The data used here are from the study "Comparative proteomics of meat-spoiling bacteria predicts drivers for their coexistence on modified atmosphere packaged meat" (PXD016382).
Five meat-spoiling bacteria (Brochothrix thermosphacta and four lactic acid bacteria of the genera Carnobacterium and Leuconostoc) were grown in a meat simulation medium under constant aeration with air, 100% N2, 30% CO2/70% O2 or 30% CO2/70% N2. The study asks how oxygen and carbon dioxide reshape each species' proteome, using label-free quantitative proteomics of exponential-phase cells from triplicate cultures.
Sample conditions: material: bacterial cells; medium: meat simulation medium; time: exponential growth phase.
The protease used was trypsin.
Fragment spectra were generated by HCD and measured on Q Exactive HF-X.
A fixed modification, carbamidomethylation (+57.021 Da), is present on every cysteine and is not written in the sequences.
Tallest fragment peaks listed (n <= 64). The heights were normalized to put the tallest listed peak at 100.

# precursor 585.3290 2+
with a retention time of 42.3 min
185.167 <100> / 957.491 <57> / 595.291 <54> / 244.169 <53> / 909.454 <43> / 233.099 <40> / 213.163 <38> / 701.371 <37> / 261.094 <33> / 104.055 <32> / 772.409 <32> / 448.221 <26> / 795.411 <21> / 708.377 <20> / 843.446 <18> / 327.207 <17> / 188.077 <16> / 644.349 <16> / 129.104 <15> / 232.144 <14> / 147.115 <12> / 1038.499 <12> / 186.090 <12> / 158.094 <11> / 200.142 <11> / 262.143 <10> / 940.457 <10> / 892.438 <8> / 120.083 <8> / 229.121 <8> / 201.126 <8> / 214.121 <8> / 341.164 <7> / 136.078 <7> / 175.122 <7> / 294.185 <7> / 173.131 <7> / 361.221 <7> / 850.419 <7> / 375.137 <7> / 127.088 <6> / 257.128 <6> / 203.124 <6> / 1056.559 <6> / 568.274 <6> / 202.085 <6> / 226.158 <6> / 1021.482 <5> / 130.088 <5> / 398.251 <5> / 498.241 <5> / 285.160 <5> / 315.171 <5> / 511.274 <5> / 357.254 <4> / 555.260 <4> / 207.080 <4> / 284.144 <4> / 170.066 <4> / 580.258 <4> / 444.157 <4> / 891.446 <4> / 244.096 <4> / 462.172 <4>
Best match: IVNAAGPWVDK (prob. 99%)
Molecular formula: C54H84N14O15 | Calculated mass: 1168.6241 Da | Error: +16.6 ppm | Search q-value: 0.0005 | Neutral mass: 1168.643 Da | Order taken from the database: P7-V9
Identified fragments:
a(2): 185.167
y(9): 957.491
b(2): 213.163
y(6): 701.371
y(7): 772.409
y(8): 843.446
b(3): 327.207
y(5): 644.349
y(1)-H2O: 129.104
y(1): 147.115
y(2): 262.143
y(9)-NH3: 940.457
int(GPW): 341.164
int(NAA): 257.128
y(10): 1056.559
y(1)-NH3: 130.088
int(PWVD): 498.241
int(VNA): 285.160